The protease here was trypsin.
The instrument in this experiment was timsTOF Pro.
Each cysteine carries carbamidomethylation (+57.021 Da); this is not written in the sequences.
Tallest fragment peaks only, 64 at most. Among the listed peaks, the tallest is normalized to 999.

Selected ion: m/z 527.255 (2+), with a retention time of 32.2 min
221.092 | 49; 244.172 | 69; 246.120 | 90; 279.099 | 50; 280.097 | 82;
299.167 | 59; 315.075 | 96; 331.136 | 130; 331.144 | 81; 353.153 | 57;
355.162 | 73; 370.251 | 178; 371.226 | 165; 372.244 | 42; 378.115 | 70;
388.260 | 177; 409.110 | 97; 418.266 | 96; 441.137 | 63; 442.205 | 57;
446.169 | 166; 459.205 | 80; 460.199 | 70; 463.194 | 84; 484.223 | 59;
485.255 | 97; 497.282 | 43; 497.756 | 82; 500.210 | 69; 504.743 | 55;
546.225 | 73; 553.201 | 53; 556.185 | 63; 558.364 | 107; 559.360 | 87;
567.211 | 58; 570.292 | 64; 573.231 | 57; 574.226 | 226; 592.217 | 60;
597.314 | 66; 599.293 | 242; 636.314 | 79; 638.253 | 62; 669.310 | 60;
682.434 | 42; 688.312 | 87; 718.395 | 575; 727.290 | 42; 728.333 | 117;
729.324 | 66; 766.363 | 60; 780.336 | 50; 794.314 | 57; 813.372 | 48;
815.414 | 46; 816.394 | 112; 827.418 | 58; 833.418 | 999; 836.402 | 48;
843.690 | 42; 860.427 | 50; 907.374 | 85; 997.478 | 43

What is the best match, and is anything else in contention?
1) GYDCGIQIK (near certain)

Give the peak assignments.
388.260: y3 | 558.364: y5 | 718.395: y6 | 833.418: y7 | 221.092: b2 | 794.314: b7 | 371.226: y3-NH3 | 815.414: y7-H2O | 816.394: y7-NH3 | 331.144: int. CGI | 446.169: int. DCGI | 459.205: int. CGIQ

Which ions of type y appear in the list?
y3, y5, y6 and y7.

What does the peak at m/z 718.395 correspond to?
m/z 718.395 corresponds to y6, i.e. the last 6 residues (CGIQIK), charge 1+.

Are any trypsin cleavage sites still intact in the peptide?
Missed sites: 0.

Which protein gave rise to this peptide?
Translation initiation factor IF-2 (infB, A5FJF9), residues 924 to 932.